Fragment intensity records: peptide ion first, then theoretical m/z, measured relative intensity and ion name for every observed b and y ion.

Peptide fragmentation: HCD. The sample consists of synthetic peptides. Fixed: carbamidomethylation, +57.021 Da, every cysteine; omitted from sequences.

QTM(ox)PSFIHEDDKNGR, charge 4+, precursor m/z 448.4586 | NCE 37
175.119 0.21 y1
230.114 0.04 b2
232.140 0.36 y2
237.643 0.11 y4(2+)
295.156 0.25 y5(2+)
324.149 0.04 y8(3+)
346.183 0.81 y3
352.670 0.04 y6(2+)
377.149 0.02 b3
417.191 0.07 y7(2+)
472.229 0.06 y12(3+)
474.202 0.01 b4
474.278 0.43 y4
485.720 1.00 y8(2+)
542.263 0.16 y9(2+)
589.305 0.24 y5
615.797 0.08 y10(2+)
659.313 0.25 y11(2+)
704.332 0.38 y6
707.839 0.04 y12(2+)
833.375 0.51 y7
970.434 0.25 y8
1083.518 0.04 y9

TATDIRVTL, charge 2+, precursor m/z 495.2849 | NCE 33
132.102 0.43 y1
173.092 0.53 b2
233.150 0.08 y2
274.140 0.04 b3
379.214 0.01 b7(2+)
389.167 0.02 b4
409.243 0.02 y7(2+)
429.738 0.01 b8(2+)
488.319 0.18 y4
601.403 1.00 y5
658.352 0.05 b6
716.430 0.42 y6
757.420 0.03 b7
817.478 0.90 y7
858.468 0.03 b8
888.515 0.12 y8

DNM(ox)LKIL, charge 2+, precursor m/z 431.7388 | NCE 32
132.102 0.92 y1
230.077 0.42 b2
245.186 0.25 y2
317.204 0.05 y5(2+)
373.281 0.33 y3
374.225 0.03 y6(2+)
377.113 1.00 b3
486.365 0.16 y4
490.197 0.21 b4
633.400 0.16 y5
731.376 0.16 b6

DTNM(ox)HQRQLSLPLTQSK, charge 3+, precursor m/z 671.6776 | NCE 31
147.113 0.18 y1
217.082 0.07 b2
234.145 0.30 y2
331.125 0.06 b3
337.198 0.28 y6(2+)
362.203 0.07 y3
450.193 0.15 b7(2+)
463.251 0.22 y4
514.222 0.37 b8(2+)
570.764 0.36 b9(2+)
576.335 0.15 y5
614.280 0.33 b10(2+)
635.878 0.26 y11(2+)
670.822 0.32 b11(2+)
673.388 1.00 y6
699.907 0.20 y12(2+)
768.436 0.32 y13(2+)
775.891 0.16 b13(2+)
786.472 0.14 y7
826.415 0.04 b14(2+)
841.954 0.05 y14(2+)
873.504 0.36 y8
898.975 0.12 y15(2+)
986.588 0.05 y9
1340.638 0.07 b11

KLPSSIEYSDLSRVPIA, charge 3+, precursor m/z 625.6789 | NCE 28
203.139 0.06 y2
242.186 0.10 b2
300.192 0.30 y3
378.219 0.11 b7(2+)
399.260 0.06 y4
459.750 0.05 b8(2+)
479.272 0.02 y9(2+)
503.266 0.04 b9(2+)
513.303 0.04 b5
555.361 0.06 y5
560.780 0.04 b10(2+)
642.393 0.37 y6
738.888 0.42 b13(2+)
755.430 0.33 b7
788.422 1.00 b14(2+)
817.425 0.04 y15(2+)
836.949 0.07 b15(2+)
870.504 0.16 y8
873.967 0.04 y16(2+)
893.491 0.20 b16(2+)
918.493 0.08 b8
957.536 0.13 y9
1120.552 0.13 b10

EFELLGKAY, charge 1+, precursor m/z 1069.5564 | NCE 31
253.118 0.03 y2
277.118 0.30 b2
381.213 0.23 y3
406.161 1.00 b3
438.235 0.35 y4
519.245 0.39 b4
551.319 0.13 y5
632.329 0.10 b5
664.403 0.06 y6
689.350 0.05 b6
793.445 0.02 y7
817.445 0.02 b7
888.483 0.25 b8